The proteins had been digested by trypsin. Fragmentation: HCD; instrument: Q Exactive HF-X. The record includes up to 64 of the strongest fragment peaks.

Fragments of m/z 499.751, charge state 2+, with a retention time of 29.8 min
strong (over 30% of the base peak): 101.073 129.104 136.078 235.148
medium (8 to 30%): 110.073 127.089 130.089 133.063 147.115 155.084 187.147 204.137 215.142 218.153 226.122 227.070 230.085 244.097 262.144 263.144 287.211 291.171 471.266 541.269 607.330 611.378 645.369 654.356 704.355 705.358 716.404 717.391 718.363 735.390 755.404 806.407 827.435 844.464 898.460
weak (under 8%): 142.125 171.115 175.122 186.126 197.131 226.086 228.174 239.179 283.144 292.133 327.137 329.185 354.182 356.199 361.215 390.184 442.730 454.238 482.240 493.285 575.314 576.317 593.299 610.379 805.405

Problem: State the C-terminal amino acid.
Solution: Lysine (K).

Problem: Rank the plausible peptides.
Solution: DQTLSYSGK 99%

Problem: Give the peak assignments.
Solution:
m/z 136.078: imm(Y)
m/z 129.104: y1-H2O
m/z 101.073: imm(Q)
m/z 755.404: y7
m/z 204.137: y2
m/z 541.269: y5
m/z 244.097: b2
m/z 147.115: y1
m/z 654.356: y6
m/z 291.171: y3
m/z 130.089: y1-NH3
m/z 227.070: b2-NH3
m/z 454.238: y4
m/z 327.137: b3-H2O
m/z 186.126: y2-H2O
m/z 226.086: b2-H2O
Further peaks fit a co-eluting peptide: VYQNFQAK (2+, m/z 499.27): y2 218.153, b2 263.144, y4 493.285, y5 607.330, y6 735.390, y7 898.460